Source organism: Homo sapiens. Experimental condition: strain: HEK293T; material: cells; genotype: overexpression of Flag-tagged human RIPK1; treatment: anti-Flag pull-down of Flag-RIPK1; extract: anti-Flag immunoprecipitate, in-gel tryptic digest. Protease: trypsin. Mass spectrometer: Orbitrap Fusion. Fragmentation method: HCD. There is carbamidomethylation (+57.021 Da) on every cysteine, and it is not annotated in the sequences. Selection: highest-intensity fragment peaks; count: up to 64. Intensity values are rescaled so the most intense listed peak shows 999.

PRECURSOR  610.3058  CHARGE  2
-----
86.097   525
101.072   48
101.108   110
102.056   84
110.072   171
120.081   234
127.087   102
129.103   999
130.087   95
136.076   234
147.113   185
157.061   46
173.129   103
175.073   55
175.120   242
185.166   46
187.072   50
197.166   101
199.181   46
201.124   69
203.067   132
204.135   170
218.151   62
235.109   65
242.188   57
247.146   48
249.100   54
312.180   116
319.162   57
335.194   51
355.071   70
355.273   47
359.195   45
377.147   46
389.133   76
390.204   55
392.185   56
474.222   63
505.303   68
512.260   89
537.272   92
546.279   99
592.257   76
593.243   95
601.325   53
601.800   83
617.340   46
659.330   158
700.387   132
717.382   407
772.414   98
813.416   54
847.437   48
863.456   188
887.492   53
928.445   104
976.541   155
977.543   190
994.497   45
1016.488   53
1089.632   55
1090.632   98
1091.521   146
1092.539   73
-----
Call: KYDIYFADGK, high
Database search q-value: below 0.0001
Protein: E3 ubiquitin-protein ligase ZNF598 (ZNF598, Q86UK7)
Residues: 97-106
Organism: Homo sapiens
Measured neutral mass: 1218.597 Da
Order taken from the database: I4-Y5
Fragment assignments: y1 at 147.11, y2 at 204.14, y3 at 319.16, y4 at 390.20, y5 at 537.27, y7 at 813.42, y8 at 928.45, y9 at 1091.52, b8 at 1016.49, y1-H2O at 129.10, y1-NH3 at 130.09, a1 at 101.11, precursor-NH3²⁺ at 601.80, internal-YDI at 392.19, imm(L/I) at 86.10, imm(F) at 120.08, imm(Y) at 136.08